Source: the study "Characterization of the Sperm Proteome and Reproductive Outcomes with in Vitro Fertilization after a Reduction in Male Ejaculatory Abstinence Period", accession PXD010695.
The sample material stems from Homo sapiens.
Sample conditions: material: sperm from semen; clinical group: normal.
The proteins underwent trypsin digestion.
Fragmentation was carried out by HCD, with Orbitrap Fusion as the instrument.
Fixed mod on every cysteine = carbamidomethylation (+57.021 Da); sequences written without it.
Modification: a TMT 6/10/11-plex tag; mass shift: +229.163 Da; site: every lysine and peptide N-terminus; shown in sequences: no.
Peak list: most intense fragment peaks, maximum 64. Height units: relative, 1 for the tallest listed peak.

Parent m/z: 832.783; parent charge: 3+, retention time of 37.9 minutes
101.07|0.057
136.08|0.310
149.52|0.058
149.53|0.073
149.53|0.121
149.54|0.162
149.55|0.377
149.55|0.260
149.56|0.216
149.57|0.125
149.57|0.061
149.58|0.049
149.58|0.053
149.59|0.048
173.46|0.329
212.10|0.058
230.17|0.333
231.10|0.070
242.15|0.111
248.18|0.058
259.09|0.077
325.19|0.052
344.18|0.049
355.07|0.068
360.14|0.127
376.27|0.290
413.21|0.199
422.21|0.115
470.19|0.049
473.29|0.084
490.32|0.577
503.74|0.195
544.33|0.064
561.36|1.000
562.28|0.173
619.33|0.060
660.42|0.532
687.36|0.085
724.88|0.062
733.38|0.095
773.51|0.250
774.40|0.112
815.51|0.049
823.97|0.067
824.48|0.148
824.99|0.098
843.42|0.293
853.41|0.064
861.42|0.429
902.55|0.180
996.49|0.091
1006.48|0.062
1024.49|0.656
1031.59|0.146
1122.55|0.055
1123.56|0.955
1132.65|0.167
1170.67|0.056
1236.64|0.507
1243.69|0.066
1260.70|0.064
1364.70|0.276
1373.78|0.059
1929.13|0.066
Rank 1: QGGSQSSYVLQTEELVANK (99%)
PTMs: only the fixed ones
Molecular formula: C102[13C]8H180N26[15N]2O37
Monoisotopic mass: 2495.3273 Da
Explained intensity: 67%
From protein: Semenogelin-1 (SEMG1, P04279)
Residues: 187-205
Protein's organism: Homo sapiens
Annotation: y3 561.36, b9 1123.56, b8 1024.49, y2 490.32, y4 660.42, b10 1236.64, b7 861.42, cleaved tag 230.17, imm. Y 136.08, b7-H2O 843.42, y1 376.27, b11 1364.70, y5 773.51, y6 902.55, y8 1132.65, y7 1031.59, internal TEE 360.14, b6 774.40, internal LQ 242.15, a8 996.49, b5 687.36, y2-NH3 473.29, internal EE 259.09, internal TE 231.10, y3-NH3 544.33, y9 1260.70, b8-H2O 1006.48, y10 1373.78, imm. Q 101.07